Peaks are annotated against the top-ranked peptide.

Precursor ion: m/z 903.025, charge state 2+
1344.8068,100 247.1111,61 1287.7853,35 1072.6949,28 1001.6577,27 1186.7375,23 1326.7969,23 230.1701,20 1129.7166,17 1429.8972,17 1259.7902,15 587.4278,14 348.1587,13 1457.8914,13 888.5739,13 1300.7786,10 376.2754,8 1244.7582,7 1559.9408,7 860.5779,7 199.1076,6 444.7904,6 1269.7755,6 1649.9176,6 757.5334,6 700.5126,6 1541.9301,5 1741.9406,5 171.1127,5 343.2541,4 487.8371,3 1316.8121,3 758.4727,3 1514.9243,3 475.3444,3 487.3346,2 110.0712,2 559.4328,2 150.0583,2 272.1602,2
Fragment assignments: 150.0583 y1 +M; 247.1111 y2 +P; 348.1587 y3 +T; 587.4278 b1 +[TMT6plex]-K[TMT6plex]; 700.5126 b2 +L; 757.5334 b3 +G; 888.5739 b4 +M; 1001.6577 b5 +I; 1072.6949 b6 +A; 1129.7166 b7 +G; 1186.7375 b8 +G; 1287.7853 b9 +T; 1344.8068 b10 +G; 1457.8914 b11 +I; 1269.7755 b9-H2O; 1326.7969 b10-H2O; 559.4328 a1; 860.5779 a4; 1259.7902 a9; 1316.8121 a10; 1429.8972 a11; 171.1127 internal-LG; 199.1076 internal-TP; 272.1602 internal-TGI; 230.1701 cleaved tag
Peptide call: [TMT6plex]-K[TMT6plex]LGMIAGGTGITPM (near certain)
Molecular formula: C74[13C]8H143N17[15N]2O21S2; Calculated mass: 1804.0356 Da; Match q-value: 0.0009

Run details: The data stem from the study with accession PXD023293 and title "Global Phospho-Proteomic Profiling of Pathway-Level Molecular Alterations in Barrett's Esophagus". Sample origin: Homo sapiens. Conditions of this sample: material: esophageal biopsy; multiplexed: Barrett's esophagus, paired adjacent normal and non-Barrett's control biopsies. Proteolytic enzyme: trypsin. Tandem mass spectra were obtained on Q Exactive HF-X. Multiply charged fragments may be listed at their singly charged m/z, since the data were charge-deconvoluted.